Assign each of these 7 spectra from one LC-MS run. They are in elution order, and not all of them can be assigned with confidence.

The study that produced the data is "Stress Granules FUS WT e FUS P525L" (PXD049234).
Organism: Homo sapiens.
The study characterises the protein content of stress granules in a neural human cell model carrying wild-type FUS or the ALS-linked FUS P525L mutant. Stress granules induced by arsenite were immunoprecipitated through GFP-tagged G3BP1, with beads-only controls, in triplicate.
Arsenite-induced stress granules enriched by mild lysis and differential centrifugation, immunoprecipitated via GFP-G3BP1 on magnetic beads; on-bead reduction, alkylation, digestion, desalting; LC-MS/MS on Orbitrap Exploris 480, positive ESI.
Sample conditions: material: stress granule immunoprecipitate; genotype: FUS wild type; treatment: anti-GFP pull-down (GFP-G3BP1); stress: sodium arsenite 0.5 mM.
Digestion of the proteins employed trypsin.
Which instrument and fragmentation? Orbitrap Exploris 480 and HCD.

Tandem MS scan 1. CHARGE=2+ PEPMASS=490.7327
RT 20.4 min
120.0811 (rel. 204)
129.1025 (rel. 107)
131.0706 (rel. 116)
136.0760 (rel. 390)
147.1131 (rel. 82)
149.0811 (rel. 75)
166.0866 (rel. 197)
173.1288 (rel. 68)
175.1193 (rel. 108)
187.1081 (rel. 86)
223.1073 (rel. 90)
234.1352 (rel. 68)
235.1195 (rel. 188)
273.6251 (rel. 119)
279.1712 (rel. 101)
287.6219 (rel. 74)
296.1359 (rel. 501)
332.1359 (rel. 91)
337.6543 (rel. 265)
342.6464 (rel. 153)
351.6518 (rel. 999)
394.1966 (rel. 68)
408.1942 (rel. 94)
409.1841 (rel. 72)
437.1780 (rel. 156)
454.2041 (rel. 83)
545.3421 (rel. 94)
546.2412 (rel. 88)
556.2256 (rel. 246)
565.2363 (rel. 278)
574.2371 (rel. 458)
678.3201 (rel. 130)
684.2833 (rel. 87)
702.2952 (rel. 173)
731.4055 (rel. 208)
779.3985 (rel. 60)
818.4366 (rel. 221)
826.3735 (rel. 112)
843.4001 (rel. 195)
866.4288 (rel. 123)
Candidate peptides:
#1 HPDSHQLF [99%]
Monoisotopic mass: 979.4512 Da; Bond coverage: 6 of 7; Species: Homo sapiens; Neutral mass: 979.451 Da
Assigned peaks:
mz,ion
351.6518,b6^2
574.2371,b5
565.2363,int(PDSHQ)
556.2256,b5-18
120.0811,imm. F
166.0866,y1
843.4001,y7
235.1195,b2
702.2952,b6
437.1780,b4
342.6464,b6-18^2
678.3201,int(PDSHQL)
826.3735,y7-17
279.1712,y2
408.1942,b7^2
332.1359,b3-18
546.2412,a5
684.2833,b6-18
287.6219,b5^2
409.1841,a4

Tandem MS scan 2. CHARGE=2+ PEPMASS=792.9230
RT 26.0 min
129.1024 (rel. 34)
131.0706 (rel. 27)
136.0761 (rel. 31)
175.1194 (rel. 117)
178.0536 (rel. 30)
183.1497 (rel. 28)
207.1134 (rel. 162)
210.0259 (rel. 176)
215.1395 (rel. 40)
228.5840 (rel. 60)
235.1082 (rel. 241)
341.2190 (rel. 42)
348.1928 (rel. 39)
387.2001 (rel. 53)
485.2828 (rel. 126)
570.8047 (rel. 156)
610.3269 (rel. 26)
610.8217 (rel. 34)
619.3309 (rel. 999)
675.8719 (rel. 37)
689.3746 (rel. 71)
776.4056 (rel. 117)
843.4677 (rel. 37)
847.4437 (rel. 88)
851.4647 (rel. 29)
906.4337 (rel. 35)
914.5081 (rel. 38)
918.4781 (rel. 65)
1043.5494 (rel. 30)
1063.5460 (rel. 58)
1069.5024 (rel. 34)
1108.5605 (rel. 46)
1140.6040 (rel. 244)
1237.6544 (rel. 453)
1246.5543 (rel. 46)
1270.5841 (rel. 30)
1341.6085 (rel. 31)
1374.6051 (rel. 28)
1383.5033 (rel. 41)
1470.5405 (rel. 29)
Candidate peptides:
#1 SFLPPEASQLKPDR [99%]
Monoisotopic mass: 1583.8308 Da; Bond coverage: 8 of 13; Species: Homo sapiens; Neutral mass: 1583.831 Da
Assigned peaks:
mz,ion
619.3309,y11^2
1237.6544,y11
1140.6040,y10
235.1082,b2
207.1134,a2
570.8047,y10^2
175.1194,y1
387.2001,y3
348.1928,b3
914.5081,y8
843.4677,y7
675.8719,y12^2
610.8217,y11-17^2
1043.5494,y9
610.3269,y11-18^2

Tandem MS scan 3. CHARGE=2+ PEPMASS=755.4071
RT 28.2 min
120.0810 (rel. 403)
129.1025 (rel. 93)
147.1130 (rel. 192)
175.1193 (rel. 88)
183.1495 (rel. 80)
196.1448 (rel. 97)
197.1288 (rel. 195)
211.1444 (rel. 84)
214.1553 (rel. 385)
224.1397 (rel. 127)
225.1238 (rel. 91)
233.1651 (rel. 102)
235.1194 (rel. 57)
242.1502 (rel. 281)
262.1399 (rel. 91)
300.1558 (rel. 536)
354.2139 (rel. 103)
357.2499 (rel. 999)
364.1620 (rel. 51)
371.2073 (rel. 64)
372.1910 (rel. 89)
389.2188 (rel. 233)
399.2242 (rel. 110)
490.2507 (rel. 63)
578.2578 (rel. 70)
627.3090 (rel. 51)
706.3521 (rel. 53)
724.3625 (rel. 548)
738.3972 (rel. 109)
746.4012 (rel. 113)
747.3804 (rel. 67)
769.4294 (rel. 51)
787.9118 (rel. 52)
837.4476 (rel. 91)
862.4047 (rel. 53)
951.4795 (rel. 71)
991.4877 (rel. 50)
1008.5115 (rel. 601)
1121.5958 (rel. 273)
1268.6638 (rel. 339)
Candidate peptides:
#1 QLFIGNLPHEVDK [99%]
Monoisotopic mass: 1508.7987 Da; Bond coverage: 9 of 12; Species: Homo sapiens; Neutral mass: 1508.800 Da
Assigned peaks:
mz,ion
1008.5115,y9
724.3625,y6
120.0810,imm. F
214.1553,a2
1268.6638,y11
242.1502,b2
1121.5958,y10
389.2188,b3
147.1130,y1
224.1397,b2-18
746.4012,precursor-18^2
129.1025,y1-18
225.1238,b2-17
837.4476,y7
262.1399,y2
372.1910,b3-17
211.1444,int(LP)
183.1495,int(LP-28)
578.2578,int(PHEVD)
371.2073,b3-18
490.2507,y4
235.1194,int(PH)
706.3521,y6-18
627.3090,y5
364.1620,int(PHE)
769.4294,b7-17
991.4877,y9-17

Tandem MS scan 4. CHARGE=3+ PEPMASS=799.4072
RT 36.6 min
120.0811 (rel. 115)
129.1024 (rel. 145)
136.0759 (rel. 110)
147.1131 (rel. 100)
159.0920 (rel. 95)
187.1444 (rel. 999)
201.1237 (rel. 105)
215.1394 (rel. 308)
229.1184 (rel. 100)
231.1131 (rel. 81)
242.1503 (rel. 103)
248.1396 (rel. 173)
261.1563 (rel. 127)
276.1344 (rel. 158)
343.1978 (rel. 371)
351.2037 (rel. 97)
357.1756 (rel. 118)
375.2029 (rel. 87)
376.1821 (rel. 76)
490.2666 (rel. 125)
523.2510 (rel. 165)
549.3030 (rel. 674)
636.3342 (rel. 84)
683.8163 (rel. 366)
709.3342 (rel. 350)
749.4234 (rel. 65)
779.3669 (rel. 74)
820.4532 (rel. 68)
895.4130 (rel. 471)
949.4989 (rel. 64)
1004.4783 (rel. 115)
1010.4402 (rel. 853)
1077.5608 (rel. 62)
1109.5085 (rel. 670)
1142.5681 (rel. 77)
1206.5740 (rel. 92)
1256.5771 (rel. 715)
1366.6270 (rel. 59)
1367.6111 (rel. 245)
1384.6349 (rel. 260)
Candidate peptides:
#1 IDQLEGDH[Carbamidomethyl]QLIQEALIFDNK [30%]
#2 another sequence or form [70%]
Neutral mass: 2395.200 Da
Assigned peaks:
mz,ion
523.2510,y4
129.1024,y1-18
261.1563,y2
357.1756,b3
120.0811,imm. F
201.1237,a2
229.1184,b2
147.1131,y1
1206.5740,b10
636.3342,y5
376.1821,y3
820.4532,y7
749.4234,y6
949.4989,y8
1077.5608,y9

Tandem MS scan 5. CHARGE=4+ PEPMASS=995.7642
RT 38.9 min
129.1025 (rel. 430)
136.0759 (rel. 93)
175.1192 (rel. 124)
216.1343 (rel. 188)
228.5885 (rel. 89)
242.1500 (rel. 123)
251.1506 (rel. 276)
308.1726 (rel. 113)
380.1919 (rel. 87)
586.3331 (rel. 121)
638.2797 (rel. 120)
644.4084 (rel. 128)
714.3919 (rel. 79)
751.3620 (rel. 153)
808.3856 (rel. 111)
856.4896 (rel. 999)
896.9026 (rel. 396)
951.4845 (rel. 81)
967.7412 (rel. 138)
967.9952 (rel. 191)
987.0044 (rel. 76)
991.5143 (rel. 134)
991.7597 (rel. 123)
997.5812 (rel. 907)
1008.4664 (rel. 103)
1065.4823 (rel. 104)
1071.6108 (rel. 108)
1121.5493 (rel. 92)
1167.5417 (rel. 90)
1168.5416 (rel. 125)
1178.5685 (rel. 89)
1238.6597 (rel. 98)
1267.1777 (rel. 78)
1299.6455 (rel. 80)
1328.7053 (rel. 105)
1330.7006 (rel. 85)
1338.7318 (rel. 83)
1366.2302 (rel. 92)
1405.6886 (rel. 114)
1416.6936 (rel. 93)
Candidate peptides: not identified
Neutral mass: 3979.028 Da

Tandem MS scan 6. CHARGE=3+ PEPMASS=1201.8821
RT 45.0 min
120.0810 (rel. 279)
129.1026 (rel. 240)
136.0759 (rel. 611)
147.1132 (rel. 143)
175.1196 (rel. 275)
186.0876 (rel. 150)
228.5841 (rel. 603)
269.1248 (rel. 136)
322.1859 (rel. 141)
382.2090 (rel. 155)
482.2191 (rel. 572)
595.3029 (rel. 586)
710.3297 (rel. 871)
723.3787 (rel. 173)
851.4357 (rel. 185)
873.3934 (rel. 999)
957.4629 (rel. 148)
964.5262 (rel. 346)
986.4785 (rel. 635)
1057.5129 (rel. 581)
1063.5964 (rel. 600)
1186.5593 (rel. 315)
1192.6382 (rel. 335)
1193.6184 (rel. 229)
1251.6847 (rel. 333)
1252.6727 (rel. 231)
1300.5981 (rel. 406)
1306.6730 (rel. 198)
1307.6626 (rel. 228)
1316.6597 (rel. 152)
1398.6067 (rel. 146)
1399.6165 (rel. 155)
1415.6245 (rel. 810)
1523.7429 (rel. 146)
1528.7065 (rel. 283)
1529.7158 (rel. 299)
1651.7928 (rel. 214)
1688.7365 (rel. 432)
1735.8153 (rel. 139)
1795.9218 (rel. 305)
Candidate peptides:
#1 NATLSVHQLVENTDETYC[Carbamidomethyl]IDNEALYDIC[Carbamidomethyl]FR [99%]
Monoisotopic mass: 3602.6294 Da; Bond coverage: 21 of 29; Neutral mass: 3602.624 Da
Assigned peaks:
mz,ion
873.3934,y6
710.3297,y5
1415.6245,y11
986.4785,y7
136.0759,imm. Y
1063.5964,b10
595.3029,y4
1057.5129,y8
482.2191,y3
1688.7365,y13
1300.5981,y10
964.5262,b9
1192.6382,b11
1186.5593,y9
1529.7158,y12+i
1528.7065,y12
120.0810,imm. F
175.1196,y1
1651.7928,b15
1306.6730,b12
851.4357,b8
723.3787,b7
1399.6165,y11-17+i
382.2090,b4-18
186.0876,b2
1398.6067,y11-17
322.1859,y2
1735.8153,b16-17
269.1248,b3-18

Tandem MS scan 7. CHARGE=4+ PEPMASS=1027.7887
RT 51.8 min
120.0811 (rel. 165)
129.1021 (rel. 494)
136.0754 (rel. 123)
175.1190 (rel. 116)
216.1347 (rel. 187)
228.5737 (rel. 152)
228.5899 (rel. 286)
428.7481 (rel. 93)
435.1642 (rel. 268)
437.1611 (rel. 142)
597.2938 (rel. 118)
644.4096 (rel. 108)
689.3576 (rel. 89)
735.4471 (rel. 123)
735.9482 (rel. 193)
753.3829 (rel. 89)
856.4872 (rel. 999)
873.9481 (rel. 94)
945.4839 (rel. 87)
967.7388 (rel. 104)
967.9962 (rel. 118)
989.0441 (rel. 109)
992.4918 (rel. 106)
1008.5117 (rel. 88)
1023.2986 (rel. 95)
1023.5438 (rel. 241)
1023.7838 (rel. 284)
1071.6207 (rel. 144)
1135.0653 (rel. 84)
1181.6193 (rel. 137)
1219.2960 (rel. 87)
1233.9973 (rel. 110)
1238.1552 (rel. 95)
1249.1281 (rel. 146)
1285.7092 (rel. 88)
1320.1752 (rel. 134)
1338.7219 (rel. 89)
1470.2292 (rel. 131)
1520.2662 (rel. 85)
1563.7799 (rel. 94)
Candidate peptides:
#1 KLH[Carbamidomethyl]EEEIQELQAQIQEQHVQIDVDVSKPDLTAALR [25%]
#2 another sequence or form [75%]
Neutral mass: 4107.126 Da
Assigned peaks:
mz,ion
856.4872,y8
216.1347,int(SK)
1071.6207,y10
1181.6193,y21^2
597.2938,b9^2
175.1190,y1
989.0441,y18^2
644.4096,y6
1238.1552,y22^2
873.9481,b14^2
428.7481,y8^2
753.3829,b12^2
1285.7092,y12
1135.0653,b18^2